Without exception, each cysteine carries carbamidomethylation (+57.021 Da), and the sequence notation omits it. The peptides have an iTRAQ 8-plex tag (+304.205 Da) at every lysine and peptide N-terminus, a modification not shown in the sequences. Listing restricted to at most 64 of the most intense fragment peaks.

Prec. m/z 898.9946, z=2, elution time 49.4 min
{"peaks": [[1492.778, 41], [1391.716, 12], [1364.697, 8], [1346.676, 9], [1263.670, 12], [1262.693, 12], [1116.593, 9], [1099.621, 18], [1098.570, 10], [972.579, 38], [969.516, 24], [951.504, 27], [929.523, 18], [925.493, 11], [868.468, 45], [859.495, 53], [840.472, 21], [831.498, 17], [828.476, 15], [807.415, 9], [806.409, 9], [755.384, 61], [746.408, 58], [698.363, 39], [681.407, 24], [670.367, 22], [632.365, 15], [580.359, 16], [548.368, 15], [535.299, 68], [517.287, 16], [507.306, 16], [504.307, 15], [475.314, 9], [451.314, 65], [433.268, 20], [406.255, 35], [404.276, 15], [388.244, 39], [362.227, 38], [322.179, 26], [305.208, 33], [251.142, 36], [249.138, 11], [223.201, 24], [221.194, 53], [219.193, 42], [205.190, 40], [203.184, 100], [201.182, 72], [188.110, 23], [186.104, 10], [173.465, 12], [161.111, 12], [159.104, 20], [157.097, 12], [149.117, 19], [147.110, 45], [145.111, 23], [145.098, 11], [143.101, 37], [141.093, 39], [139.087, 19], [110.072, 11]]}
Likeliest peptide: TEYGLTFTEK
Match confidence: 0.99
Other candidates: none close
Error: -3.9 ppm
Backbone bonds with an ion: 9 of 9
Peptide ends: one end was not made by the enzyme
What each peak is: 535.299 b_2; 451.314 y_1; 755.384 b_4; 868.468 b_5; 698.363 b_3; 406.255 b_1; 951.504 b_6-H2O; 681.407 y_3; 969.516 b_6; 670.367 a_3; 840.472 a_5; 929.523 y_5; 1099.621 y_7; 580.359 y_2; 517.287 b_2-H2O; 507.306 a_2; 828.476 y_4; 1262.693 y_8; 1391.716 y_9; 1098.570 b_7-H2O; 1346.676 b_9; 1116.593 b_7

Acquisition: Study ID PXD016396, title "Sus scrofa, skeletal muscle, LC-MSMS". The sample under study is from Sus scrofa domesticus. Protein cleavage by trypsin. Which instrument and fragmentation? Orbitrap Fusion and HCD.